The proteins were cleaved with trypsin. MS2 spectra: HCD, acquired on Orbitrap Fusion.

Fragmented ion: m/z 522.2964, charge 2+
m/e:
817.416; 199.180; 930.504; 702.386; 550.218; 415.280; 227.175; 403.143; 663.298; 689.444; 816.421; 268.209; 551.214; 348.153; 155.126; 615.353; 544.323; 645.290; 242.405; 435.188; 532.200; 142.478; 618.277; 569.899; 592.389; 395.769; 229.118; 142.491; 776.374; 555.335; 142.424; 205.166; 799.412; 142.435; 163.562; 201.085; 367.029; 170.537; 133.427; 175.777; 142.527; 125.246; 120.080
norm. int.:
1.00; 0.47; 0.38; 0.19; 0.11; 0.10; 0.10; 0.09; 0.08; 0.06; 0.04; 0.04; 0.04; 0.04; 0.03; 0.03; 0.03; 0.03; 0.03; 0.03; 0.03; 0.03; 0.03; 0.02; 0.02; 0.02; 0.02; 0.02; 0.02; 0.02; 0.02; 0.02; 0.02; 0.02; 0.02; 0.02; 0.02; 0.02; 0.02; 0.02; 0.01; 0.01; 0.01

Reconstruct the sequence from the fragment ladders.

Precursor m/z = 522.2964, charge = 2+, neutral mass = 1042.578 Da.

y ladder from the C-terminus, baseline water + proton = 19.018:
y1 155.126: +136.108 = K(+8.01)
y2 268.209: +113.083 = L/I
y3 415.280: +147.071 = F
y4 544.323: +129.043 = E
y5 615.353: +71.030 = A
y6 702.386: +87.033 = S
y7 817.416: +115.030 = D
y8 930.504: +113.088 = L/I
Subtracting the last y ion from MH+: 113.08 = L/I

b fragments, read from the N-terminus, starting with one proton (1.007):
b2 227.175: +226.168 = tentatively L/I + L/I
b? 776.374: +549.199 = a stretch of undetermined residues
(MH+ - H2O) less the final b ion: 249.20 = a stretch of undetermined residues

Sequence matched: ILDSAEFIK[Label:13C(6)15N(2)] (theoretical mass 1042.579 Da). The steps do not tell L from I, so the letters chosen there are not shown by the ladders.

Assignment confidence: 0.99
Marked peaks: 120.080 imm(F), 155.126 y1, 199.180 a2, 201.085 internal AE, 227.175 b2, 229.118 internal LD, 268.209 y2, 348.153 internal AEF, 403.143 internal DSAE, 415.280 y3, 435.188 internal SAEF, 544.323 y4, 615.353 y5, 702.386 y6, 776.374 b7, 799.412 y7-H2O, 817.416 y7, 930.504 y8